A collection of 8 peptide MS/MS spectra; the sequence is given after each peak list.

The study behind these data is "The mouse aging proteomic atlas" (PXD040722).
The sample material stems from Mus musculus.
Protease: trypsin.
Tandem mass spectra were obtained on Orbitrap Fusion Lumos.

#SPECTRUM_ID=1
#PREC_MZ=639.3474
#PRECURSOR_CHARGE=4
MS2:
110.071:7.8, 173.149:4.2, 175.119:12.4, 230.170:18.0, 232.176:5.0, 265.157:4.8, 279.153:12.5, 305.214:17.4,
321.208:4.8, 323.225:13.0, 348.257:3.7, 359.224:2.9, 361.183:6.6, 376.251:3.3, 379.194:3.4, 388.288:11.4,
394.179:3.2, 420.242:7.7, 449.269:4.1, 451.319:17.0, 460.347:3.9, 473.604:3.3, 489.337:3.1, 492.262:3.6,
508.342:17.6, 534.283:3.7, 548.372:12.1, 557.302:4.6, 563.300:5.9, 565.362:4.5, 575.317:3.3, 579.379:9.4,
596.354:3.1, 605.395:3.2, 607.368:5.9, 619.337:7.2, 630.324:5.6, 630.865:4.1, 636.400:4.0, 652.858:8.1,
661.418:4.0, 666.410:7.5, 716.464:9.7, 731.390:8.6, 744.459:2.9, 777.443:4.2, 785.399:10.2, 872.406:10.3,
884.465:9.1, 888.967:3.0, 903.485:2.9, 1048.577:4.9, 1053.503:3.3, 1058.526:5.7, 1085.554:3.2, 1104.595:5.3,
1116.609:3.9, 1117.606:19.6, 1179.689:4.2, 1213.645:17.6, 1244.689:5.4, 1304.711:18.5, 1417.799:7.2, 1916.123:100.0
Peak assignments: {"451.32": "y1", "508.34": "y2", "579.38": "y3", "666.41": "y4", "420.24": "b1", "557.30": "b2", "279.15": "b2++", "379.19": "b4++", "872.41": "b5", "1304.71": "b6", "652.86": "b6++", "1417.80": "b7", "630.32": "b11+++", "661.42": "internal DK(tmtpro)L", "110.07": "H immonium", "305.21": "tag ion"}
Putative peptide: (tmtpro)-DHAEDK(tmtpro)LQNNDSAGK(tmtpro)
Confidence: firm, 99%
Alternatives: none
Error: +0.0 ppm
Backbone bonds with an ion: 10 of 14
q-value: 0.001
Source protein: Serine/arginine-rich splicing factor 4 (Srsf4, Q8VE97)
Protein's organism: Mus musculus

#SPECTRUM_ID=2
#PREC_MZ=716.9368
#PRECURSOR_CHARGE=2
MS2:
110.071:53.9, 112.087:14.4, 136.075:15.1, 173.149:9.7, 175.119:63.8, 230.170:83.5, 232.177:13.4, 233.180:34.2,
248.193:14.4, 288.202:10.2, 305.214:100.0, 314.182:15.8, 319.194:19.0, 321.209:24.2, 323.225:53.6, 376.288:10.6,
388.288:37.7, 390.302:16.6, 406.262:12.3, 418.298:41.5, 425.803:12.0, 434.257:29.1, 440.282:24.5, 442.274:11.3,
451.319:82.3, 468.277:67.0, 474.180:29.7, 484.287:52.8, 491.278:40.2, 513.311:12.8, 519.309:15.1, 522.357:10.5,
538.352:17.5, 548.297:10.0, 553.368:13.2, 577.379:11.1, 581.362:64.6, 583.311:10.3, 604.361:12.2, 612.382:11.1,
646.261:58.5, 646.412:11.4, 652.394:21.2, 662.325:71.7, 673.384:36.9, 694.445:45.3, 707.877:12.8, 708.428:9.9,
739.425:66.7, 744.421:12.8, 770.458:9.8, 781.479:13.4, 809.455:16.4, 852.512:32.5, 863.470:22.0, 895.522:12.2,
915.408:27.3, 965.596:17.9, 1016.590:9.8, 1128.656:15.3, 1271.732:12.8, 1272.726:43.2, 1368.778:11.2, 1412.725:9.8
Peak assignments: {"451.32": "y1", "538.35": "y2", "652.39": "y3", "739.43": "y4", "852.51": "y5", "965.60": "y6", "468.28": "b1", "581.36": "b2", "694.45": "b3", "781.48": "b4", "895.52": "b5", "440.28": "a1", "553.37": "a2", "708.43": "p-NH3++", "136.08": "Y immonium", "305.21": "tag ion"}
Putative peptide: (tmtpro)-YLISNSK(tmtpro)
Confidence: firm, 99%
Alternatives: none
Error: +0.5 ppm
Backbone bonds with an ion: 6 of 6
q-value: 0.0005
Source protein: DDB1- and CUL4-associated factor 11 (Dcaf11, Q91VU6)
Protein's organism: Mus musculus

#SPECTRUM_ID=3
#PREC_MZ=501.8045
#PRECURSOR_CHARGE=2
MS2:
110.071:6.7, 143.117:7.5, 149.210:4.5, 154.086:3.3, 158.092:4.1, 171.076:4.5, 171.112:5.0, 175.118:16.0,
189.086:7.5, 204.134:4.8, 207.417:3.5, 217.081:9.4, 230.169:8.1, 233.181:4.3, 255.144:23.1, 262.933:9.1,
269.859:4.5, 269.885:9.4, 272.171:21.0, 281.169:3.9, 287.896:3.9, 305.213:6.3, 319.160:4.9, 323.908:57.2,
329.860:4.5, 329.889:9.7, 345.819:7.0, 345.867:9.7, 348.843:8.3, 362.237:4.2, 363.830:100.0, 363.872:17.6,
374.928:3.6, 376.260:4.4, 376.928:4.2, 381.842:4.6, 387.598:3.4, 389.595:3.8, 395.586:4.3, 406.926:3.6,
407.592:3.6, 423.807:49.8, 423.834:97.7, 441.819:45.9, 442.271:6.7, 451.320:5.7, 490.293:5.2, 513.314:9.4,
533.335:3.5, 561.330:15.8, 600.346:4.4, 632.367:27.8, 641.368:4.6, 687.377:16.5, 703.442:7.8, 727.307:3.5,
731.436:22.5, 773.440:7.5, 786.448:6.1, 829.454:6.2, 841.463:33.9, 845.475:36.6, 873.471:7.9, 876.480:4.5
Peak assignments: {"175.12": "y1", "272.17": "y2", "513.31": "y5", "641.37": "y6", "362.24": "b1", "490.29": "b2", "561.33": "b3", "632.37": "b4", "731.44": "b5", "158.09": "y1-NH3", "255.14": "y2-NH3", "533.34": "a3", "703.44": "a5", "305.21": "tag ion"}
Putative peptide: (tmtpro)-GQAAVPR
Confidence: firm, 99%
Alternatives: none
Error: +0.2 ppm
Backbone bonds with an ion: 6 of 6
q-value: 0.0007
Source protein: Microtubule-associated protein (Map4, A0A0G2JFH2)
Protein's organism: Mus musculus

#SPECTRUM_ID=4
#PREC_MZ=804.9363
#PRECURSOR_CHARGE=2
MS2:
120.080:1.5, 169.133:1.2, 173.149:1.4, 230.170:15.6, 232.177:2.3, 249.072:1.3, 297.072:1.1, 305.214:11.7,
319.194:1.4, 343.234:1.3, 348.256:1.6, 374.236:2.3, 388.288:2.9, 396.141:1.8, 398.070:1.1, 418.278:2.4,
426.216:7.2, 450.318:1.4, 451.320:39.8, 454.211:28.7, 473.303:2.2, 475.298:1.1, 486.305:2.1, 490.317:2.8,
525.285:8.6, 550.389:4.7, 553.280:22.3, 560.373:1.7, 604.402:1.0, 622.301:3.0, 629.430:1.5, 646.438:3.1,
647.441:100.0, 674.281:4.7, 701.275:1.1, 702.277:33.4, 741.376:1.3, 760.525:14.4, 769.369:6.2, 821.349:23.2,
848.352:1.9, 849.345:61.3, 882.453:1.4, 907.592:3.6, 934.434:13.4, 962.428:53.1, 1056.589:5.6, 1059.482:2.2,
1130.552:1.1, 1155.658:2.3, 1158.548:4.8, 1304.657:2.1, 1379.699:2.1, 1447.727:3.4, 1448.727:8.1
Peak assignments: {"451.32": "y1", "550.39": "y2", "647.44": "y3", "760.53": "y4", "907.59": "y5", "1056.59": "y6", "1155.66": "y7", "454.21": "b1", "553.28": "b2", "702.28": "b3", "849.35": "b4", "962.43": "b5", "1059.48": "b6", "1158.55": "b7", "629.43": "y3-H2O", "426.22": "a1", "525.29": "a2", "674.28": "a3", "821.35": "a4", "934.43": "a5", "1130.55": "a7", "249.07": "internal VC[+45.9877]", "297.07": "internal C[+45.9877]F", "396.14": "internal VC[+45.9877]F", "120.08": "F immonium", "305.21": "tag ion"}
Putative peptide: [+304.2071]-C[+45.9877]VC[+45.9877]FLPVK[+304.2071]
Confidence: good, 90%
Alternatives: none
Source protein: Trimeric intracellular cation channel type A (Tmem38a, Q3TMP8)
Protein's organism: Mus musculus

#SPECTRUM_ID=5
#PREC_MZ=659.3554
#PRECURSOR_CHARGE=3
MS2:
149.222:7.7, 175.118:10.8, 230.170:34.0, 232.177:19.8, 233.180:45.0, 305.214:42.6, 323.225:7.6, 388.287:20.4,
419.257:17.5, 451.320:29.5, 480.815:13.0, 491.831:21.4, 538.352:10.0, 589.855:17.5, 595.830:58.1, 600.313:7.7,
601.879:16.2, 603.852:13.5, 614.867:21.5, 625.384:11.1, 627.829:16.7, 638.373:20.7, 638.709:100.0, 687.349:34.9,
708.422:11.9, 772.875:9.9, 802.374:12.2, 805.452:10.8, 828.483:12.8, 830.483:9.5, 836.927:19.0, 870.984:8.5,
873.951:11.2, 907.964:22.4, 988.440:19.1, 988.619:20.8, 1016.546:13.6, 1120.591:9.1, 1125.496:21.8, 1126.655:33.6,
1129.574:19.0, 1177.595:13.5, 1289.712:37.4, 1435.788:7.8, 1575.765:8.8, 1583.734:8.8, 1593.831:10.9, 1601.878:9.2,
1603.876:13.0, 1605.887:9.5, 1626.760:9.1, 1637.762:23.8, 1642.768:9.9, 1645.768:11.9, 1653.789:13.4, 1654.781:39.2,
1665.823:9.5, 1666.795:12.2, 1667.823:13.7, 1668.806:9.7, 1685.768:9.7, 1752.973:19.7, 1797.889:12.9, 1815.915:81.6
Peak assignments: {"451.32": "y1", "600.31": "y2", "687.35": "y3", "802.37": "y4", "988.44": "y6", "1125.50": "y7", "419.26": "b1", "988.62": "b3", "1289.71": "b6", "305.21": "tag ion"}
Putative peptide: [+304.2071]-NK[+304.2071]HGEDSC[+45.9877]K[+304.2071]
Confidence: good, 90%
Alternatives: none
Source protein: Titin (Ttn, A2ASS6)
Protein's organism: Mus musculus

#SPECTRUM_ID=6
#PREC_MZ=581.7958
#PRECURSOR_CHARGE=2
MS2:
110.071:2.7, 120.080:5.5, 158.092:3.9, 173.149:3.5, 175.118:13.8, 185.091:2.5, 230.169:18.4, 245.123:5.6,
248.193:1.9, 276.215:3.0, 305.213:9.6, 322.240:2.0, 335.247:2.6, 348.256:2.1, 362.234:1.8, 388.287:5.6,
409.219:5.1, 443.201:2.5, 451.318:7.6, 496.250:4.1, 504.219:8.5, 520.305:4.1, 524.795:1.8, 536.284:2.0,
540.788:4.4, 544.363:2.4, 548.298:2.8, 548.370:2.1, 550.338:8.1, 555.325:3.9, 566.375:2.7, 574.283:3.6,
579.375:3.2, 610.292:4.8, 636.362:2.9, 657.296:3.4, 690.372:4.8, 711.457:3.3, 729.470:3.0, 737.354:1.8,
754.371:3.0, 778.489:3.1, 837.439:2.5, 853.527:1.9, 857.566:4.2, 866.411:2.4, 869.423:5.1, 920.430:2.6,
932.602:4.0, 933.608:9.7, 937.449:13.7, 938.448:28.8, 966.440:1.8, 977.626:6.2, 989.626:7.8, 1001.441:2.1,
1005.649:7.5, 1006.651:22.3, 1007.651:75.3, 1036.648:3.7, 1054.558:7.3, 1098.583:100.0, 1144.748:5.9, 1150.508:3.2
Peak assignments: {"175.12": "y1", "409.22": "y3", "496.25": "y4", "362.23": "b1", "520.31": "b3", "754.37": "b5", "158.09": "y1-NH3", "245.12": "y2-NH3", "737.35": "y7-CH4SO", "690.37": "b5-CH4SO", "837.44": "b6-CH4SO", "120.08": "F immonium", "305.21": "tag ion"}
Putative peptide: (tmtpro)-GTGM(ox)SFSR
Confidence: good, 90%
Alternatives: none
Error: -0.2 ppm
Backbone bonds with an ion: 5 of 7
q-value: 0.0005
Source protein: E3 ubiquitin-protein ligase RNF123 (Rnf123, Q5XPI3)
Protein's organism: Mus musculus

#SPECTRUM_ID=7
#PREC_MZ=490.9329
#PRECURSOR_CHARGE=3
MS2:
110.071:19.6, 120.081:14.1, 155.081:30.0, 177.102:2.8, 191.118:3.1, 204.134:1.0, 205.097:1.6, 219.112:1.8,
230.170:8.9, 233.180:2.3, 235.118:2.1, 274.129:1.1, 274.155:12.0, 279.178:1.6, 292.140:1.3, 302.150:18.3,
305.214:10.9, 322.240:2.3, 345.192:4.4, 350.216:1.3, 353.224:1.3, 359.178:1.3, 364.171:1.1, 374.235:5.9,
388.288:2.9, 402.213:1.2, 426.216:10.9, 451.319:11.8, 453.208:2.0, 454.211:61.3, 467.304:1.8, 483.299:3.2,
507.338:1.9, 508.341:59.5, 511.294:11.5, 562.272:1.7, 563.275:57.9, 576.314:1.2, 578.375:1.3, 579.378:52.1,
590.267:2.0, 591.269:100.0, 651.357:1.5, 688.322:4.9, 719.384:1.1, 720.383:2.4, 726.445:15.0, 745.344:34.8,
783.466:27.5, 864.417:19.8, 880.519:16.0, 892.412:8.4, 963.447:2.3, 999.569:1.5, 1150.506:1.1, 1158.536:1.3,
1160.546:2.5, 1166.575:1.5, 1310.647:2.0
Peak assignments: {"451.32": "y1", "508.34": "y2", "579.38": "y3", "726.45": "y4", "783.47": "y5", "880.52": "y6", "454.21": "b1", "591.27": "b2", "688.32": "b3", "745.34": "b4", "892.41": "b5", "963.45": "b6", "364.17": "b4-H2O++", "426.22": "a1", "563.28": "a2", "864.42": "a5", "155.08": "internal PG", "177.10": "internal GF-CO", "191.12": "internal FA-CO", "205.10": "internal GF", "219.11": "internal FA", "235.12": "internal HP", "292.14": "internal HPG", "302.15": "internal PGF", "110.07": "H immonium", "120.08": "F immonium", "305.21": "tag ion"}
Putative peptide: [+304.2071]-C[+45.9877]HPGFAGK[+304.2071]
Confidence: good, 90%
Alternatives: none
Source protein: Nephronectin (Npnt, Q91V88)
Protein's organism: Mus musculus

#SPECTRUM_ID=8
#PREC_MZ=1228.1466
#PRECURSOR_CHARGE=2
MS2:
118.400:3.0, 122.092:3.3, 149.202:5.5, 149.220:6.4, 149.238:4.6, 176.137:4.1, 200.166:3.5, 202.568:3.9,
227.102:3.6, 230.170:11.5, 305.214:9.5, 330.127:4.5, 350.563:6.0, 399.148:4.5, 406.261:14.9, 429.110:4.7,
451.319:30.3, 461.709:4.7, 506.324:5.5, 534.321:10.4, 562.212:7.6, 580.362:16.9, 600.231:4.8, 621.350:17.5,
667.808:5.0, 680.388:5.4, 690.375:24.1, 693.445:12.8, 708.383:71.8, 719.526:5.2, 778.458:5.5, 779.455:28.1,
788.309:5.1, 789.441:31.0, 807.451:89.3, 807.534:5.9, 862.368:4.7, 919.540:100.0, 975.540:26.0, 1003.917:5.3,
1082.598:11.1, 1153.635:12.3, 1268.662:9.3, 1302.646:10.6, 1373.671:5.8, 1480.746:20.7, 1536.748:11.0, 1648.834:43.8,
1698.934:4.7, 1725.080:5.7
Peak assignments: {"451.32": "y1", "580.36": "y2", "693.45": "y3", "919.54": "y5", "1082.60": "y6", "1153.64": "y7", "1268.66": "y8", "1480.75": "y10", "1648.83": "y12", "406.26": "b1", "534.32": "b2", "621.35": "b3", "708.38": "b4", "807.45": "b5", "975.54": "b7", "1302.65": "b10", "1373.67": "b11", "1536.75": "b12", "690.38": "b4-H2O", "789.44": "b5-H2O", "506.32": "a2", "680.39": "a4", "779.46": "a5", "227.10": "internal PE", "399.15": "internal APDD", "562.21": "internal PDDAY", "305.21": "tag ion"}
Putative peptide: (tmtpro)-TQSSVPAPDDAYPEIEK(tmtpro)
Confidence: firm, 99%
Alternatives: none
Error: +0.5 ppm
Backbone bonds with an ion: 13 of 16
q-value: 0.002
Source protein: Securin (Pttg1, Q9CQJ7)
Protein's organism: Mus musculus